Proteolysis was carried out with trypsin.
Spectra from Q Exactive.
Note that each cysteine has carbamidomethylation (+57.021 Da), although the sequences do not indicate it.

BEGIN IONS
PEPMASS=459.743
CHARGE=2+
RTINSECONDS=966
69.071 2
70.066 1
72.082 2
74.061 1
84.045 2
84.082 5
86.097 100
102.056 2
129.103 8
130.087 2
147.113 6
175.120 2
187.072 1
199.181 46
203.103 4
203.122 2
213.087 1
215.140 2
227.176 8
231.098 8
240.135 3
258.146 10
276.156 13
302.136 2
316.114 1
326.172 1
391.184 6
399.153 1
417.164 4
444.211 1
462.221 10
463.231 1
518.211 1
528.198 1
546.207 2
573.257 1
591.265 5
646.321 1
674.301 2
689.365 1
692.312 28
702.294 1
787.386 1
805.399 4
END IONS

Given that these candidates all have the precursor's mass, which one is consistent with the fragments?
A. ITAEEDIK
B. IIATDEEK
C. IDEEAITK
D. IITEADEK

IITEADEK, labeled D.

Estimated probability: 0.99
Assignments: 86.097 = imm(L/I), 199.181 = a2, 692.312 = y6, 276.156 = y2, 258.146 = y2-H2O, 462.221 = y4, 129.103 = y1-H2O, 227.176 = b2, 231.098 = TE internal, 147.113 = y1, 391.184 = y3, 591.265 = y5, 84.082 = imm(K-NH3), 203.103 = TE-CO internal, 805.399 = y7, 417.164 = TEAD internal, 302.136 = TEA internal, 674.301 = y6-H2O, 130.087 = y1-NH3, 84.045 = imm(E-H2O), 102.056 = imm(E), 215.140 = IT internal, 316.114 = EAD internal, 787.386 = y7-H2O, 74.061 = imm(T), 187.072 = AD internal, 213.087 = TE-H2O internal, 573.257 = y5-H2O, 444.211 = y4-H2O